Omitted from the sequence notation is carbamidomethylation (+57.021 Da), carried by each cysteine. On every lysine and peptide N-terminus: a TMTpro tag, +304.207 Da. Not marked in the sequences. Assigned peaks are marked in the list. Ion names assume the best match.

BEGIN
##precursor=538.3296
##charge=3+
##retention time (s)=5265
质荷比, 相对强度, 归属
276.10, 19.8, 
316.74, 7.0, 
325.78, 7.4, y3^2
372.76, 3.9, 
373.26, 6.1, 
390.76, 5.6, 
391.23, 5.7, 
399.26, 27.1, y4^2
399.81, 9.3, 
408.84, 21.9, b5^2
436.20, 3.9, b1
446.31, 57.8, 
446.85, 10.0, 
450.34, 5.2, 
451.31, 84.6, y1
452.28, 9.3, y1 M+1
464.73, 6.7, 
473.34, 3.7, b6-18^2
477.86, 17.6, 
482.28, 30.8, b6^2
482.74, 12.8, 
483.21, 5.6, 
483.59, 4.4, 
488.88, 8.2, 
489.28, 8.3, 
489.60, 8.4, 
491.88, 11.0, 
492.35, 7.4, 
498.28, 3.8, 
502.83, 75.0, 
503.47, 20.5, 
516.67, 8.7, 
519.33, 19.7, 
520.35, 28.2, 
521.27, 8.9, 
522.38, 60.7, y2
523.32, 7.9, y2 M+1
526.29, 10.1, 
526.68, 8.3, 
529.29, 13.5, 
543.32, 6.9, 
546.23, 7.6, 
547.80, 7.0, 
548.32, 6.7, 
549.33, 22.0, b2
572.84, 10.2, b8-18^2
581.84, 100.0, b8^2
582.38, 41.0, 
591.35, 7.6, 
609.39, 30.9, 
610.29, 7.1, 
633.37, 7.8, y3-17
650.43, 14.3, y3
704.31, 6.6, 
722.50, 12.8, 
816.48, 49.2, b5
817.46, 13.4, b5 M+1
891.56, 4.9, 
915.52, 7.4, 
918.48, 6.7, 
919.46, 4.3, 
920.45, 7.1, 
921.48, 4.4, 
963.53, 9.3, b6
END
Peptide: MIPGIFQAK - very high, 99%
Mods: only the fixed ones
Chemical formula: C63[13C]14H127N13[15N]4O17S
Share of listed intensity explained: 45%
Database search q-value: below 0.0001
Neutral mass: 1611.967 Da
Residues the ladder does not order: P3-I5

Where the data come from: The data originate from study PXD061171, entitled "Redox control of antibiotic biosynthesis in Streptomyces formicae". This sample is of Streptomyces formicae origin. The sample: material: whole-cell biomass; medium: SFM agar; time: 5 days growth. The digestion used trypsin. Acquisition details: instrument Orbitrap Eclipse, fragmentation CID. Fragment m/z values are accurate only to about 0.5.